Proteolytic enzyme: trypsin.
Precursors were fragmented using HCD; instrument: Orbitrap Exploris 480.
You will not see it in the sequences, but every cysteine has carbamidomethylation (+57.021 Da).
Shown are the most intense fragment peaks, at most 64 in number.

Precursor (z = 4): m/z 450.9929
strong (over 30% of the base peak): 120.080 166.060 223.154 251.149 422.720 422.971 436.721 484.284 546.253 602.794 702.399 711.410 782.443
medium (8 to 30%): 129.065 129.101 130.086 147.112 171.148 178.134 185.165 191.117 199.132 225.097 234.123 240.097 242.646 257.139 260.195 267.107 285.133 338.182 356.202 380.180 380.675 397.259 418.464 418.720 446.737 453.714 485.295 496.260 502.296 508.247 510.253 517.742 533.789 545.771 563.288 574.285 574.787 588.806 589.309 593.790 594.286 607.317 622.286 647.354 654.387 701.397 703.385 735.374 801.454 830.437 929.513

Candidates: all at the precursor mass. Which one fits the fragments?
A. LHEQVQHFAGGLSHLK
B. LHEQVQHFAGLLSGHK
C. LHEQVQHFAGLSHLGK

The answer is A.

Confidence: secure, 99%
Ions assigned:
  120.080 F immonium
  129.065 AG internal
  129.101 y1-H2O
  130.086 y1-NH3
  147.112 y1
  199.132 y3++
  223.154 a2
  225.097 SH internal
  242.646 y4++
  251.149 b2
  257.139 HF-CO internal
  260.195 y2
  267.107 HE internal
  285.133 HF internal
  338.182 LSH internal
  397.259 y3
  422.720 y15++++
  422.971 y15++++ isotope
  436.721 b7++
  446.737 p-NH3++++
  484.284 y4
  508.247 b4
  510.253 b8++
  533.789 y10++
  545.771 b9++
  563.288 y15+++
  574.285 b10++
  574.787 b10++ isotope
  588.806 y11-H2O++
  589.309 b5-H2O
  593.790 b11-H2O++
  594.286 b11-NH3++
  602.794 b11++
  607.317 b5
  647.354 y12++
  654.387 y6
  711.410 y7
  735.374 b6
  782.443 y8
  929.513 y9